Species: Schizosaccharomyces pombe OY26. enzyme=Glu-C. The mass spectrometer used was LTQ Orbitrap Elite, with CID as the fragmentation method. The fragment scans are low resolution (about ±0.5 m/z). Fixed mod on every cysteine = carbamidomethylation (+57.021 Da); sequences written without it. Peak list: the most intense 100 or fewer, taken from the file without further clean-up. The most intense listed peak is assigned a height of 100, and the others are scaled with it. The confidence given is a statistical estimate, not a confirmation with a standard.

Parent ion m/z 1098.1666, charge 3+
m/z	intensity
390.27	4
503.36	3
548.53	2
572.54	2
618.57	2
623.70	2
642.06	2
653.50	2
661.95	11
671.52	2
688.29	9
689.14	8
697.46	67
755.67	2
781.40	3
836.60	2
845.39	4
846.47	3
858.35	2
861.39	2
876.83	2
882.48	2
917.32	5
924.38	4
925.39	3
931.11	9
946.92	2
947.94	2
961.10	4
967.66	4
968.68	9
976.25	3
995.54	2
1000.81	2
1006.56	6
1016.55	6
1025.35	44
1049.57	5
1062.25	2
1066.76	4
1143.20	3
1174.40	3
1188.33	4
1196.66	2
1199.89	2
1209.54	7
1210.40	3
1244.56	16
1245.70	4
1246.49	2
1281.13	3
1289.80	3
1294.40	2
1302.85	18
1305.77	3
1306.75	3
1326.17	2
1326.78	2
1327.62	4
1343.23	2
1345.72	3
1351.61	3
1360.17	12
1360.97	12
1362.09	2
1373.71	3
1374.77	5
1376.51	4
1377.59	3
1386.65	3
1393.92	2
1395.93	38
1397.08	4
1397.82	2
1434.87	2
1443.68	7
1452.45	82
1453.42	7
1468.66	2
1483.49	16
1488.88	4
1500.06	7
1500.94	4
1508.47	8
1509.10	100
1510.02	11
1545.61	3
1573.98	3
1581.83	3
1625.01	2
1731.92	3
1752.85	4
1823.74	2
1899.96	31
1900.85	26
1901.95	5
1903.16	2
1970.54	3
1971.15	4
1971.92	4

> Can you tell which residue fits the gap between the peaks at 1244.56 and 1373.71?
The residue matching the gap of 129.15 is glutamate (E), residue mass 129.04.

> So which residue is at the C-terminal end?
Residue: glutamate (E).

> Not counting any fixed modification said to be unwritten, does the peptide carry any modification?
No.

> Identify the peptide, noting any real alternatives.
#1 QQAPPPQQPAHAAAPAQDDEPDDDIDALIEE, probability 0.99

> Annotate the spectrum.
y3+ = 390.27 | y4+ = 503.36 | b13++ = 661.95 | b14-H2O++ = 688.29 | b14++ = 697.46 | b16++ = 781.40 | b17++ = 845.39 | y8+ = 917.32 | b20++ = 1025.35 | y23++ = 1209.54 | y11+ = 1244.56 | y11+ isotope = 1245.70 | b25++ = 1302.85 | b26++ = 1360.17 | y12+ = 1373.71 | b27++ = 1395.93 | y27++ = 1434.87 | b28++ = 1452.45 | y28++ = 1483.49 | b29++ = 1509.10 | y17+ = 1899.96 | y17+ isotope = 1900.85

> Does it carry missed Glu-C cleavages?
Missed cleavages: 1; C-terminal to E30.